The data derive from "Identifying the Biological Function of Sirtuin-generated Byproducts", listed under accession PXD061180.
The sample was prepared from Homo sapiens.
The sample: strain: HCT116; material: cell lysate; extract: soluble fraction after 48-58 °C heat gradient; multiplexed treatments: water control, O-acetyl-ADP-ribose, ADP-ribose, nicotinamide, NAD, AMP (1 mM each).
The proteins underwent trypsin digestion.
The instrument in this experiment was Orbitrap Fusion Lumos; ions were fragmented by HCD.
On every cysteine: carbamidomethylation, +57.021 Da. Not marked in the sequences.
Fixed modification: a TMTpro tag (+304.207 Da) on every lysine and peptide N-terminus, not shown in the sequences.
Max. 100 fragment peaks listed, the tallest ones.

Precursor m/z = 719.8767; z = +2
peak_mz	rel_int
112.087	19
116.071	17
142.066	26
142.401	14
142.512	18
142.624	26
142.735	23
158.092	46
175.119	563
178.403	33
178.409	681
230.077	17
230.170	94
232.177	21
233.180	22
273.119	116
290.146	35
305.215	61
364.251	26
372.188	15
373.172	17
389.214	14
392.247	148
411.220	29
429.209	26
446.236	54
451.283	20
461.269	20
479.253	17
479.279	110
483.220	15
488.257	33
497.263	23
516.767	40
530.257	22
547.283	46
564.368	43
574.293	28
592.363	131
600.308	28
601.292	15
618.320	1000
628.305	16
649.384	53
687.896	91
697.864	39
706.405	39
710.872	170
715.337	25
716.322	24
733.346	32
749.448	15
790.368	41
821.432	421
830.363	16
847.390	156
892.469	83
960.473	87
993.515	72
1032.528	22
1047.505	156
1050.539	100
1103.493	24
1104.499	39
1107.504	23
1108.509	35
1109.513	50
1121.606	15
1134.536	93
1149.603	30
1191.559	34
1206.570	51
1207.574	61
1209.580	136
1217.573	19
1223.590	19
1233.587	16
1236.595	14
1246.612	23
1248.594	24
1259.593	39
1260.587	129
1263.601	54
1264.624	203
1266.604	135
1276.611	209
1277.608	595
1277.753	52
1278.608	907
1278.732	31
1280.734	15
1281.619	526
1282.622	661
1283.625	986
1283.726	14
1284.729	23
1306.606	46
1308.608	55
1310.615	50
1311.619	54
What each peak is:
  175.119 y1+ +R
  290.146 y2+ +D
  389.214 y3+ +V
  446.236 y4+ +G
  547.283 y5+ +T
  618.320 y6+ +A
  733.346 y7+ +D
  790.368 y8+ +G
  847.390 y9+ +G
  960.473 y10+ +L
  1047.505 y11+ +S
  392.247 b1+ +S
  479.279 b2+ +S
  592.363 b3+ +L
  649.384 b4+ +G
  706.405 b5+ +G
  821.432 b6+ +D
  892.469 b7+ +A
  993.515 b8+ +T
  1050.539 b9+ +G
  1149.603 b10+ +V
  1264.624 b11+ +D
  158.092 y1-NH3+
  273.119 y2-NH3+
  372.188 y3-NH3+
  429.209 y4-NH3+
  530.257 y5-NH3+
  600.308 y6-H2O+
  601.292 y6-NH3+
  715.337 y7-H2O+
  716.322 y7-NH3+
  830.363 y9-NH3+
  461.269 b2-H2O+
  1032.528 b9-H2O+
  1246.612 b11-H2O+
  364.251 a1+
  451.283 a2+
  564.368 a3+
  1121.606 a10+
  710.872 precursor-H2O++
  230.077 internal GGD
  373.172 internal TGVD
  112.087 Imm-R-NH3
  305.215 cleaved tag
First choice: SSLGGDATGVDR [secure]
Modifications: only the fixed ones; Chemical formula: C52[13C]7H100N16[15N]2O23; Error: +0.3 ppm; Share of listed intensity explained: 40%; Bonds covered: 11 of 11; From protein: SEC23-interacting protein (SEC23IP, Q9Y6Y8); Precursor neutral mass: 1437.739 Da; Peptide ends: one end was not made by the enzyme